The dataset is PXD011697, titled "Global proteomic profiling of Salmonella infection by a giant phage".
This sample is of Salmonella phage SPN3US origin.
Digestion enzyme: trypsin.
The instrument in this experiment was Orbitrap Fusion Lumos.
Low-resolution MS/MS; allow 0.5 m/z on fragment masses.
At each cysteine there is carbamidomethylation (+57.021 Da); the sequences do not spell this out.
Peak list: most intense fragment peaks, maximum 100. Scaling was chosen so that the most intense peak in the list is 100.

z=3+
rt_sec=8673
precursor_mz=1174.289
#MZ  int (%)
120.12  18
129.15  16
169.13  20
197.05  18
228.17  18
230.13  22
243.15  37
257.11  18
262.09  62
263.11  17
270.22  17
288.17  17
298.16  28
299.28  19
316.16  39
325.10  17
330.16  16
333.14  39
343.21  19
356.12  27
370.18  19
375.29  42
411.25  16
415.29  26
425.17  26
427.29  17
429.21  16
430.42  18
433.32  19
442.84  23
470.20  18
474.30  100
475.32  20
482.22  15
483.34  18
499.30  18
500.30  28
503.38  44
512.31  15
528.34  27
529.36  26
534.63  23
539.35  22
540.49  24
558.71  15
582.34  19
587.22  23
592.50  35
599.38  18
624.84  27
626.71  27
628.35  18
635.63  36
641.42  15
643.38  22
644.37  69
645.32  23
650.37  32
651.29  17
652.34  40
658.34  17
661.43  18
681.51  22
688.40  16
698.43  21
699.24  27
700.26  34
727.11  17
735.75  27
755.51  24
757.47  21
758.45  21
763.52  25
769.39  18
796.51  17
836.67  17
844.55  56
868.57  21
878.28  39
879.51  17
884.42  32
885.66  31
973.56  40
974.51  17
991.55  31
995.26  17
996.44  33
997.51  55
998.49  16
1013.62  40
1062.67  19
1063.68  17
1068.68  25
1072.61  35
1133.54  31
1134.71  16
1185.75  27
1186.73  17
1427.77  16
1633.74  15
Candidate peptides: {"VSEVLDNQQPVIDNITTNINQIVESIGIVIDK": "90%"}
PTMs: none
Chemical formula: C153H258N40O54
Calculated mass: 3519.8672 Da
Matched intensity: 35%
Backbone bonds with an ion: 16 of 31
Measured neutral mass: 3519.845 Da
Residues whose order the peaks leave open: V1-E3, N7-Q9, P10-T16, T17-I19, N20-Q21, G27-I28, D31-K32
Matched peaks: y1-H2O+ at 129.15, b2-H2O+ at 169.13, y2+ at 262.09, a3+ at 288.17, b3-H2O+ at 298.16, b3+ at 316.16, y3+ at 375.29, b4+ at 415.29, y4+ at 474.30, y4+ isotope at 475.32, a5+ at 500.30, b5+ at 528.34, b6+ at 643.38, y6+ at 644.37, y6+ isotope at 645.32, y7+ at 757.47, y8+ at 844.55, y16++ at 878.28, y9+ at 973.56, y9+ isotope at 974.51, b9-NH3+ at 996.44, b9+ at 1013.62, y10+ at 1072.61, y11+ at 1185.75, y11+ isotope at 1186.73, y13+ at 1427.77